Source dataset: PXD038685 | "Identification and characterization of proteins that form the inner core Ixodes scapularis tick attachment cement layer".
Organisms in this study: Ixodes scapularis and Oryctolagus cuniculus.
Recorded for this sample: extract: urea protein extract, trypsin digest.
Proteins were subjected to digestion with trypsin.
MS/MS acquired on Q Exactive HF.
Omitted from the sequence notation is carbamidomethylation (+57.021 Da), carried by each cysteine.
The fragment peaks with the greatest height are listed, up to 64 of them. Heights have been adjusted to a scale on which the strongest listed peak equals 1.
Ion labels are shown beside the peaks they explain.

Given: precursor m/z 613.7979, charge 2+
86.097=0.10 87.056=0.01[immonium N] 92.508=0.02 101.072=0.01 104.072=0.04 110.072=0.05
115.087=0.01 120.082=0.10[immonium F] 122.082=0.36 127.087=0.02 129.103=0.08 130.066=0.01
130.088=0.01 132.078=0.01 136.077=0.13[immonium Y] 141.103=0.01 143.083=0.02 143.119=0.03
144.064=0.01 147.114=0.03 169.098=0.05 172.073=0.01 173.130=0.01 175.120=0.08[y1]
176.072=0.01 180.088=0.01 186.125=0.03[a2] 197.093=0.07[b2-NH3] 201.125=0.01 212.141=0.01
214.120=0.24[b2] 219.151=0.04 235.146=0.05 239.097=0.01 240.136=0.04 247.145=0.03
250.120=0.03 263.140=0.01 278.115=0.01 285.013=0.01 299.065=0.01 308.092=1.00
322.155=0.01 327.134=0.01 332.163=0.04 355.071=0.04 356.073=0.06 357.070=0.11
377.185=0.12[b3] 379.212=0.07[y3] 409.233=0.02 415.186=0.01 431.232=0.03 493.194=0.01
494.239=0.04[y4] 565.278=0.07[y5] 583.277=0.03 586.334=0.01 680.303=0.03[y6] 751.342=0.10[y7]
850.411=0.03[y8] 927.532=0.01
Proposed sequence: VNYVADADGFR
Estimated probability: 0.99
Other candidates: none found
Monoisotopic mass: 1225.5728 Da | Share of listed intensity explained: 30% | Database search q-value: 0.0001 | Source protein: Cuticle protein, putative (IscW_ISCW009312, B7Q1P0) | Residues: 90-100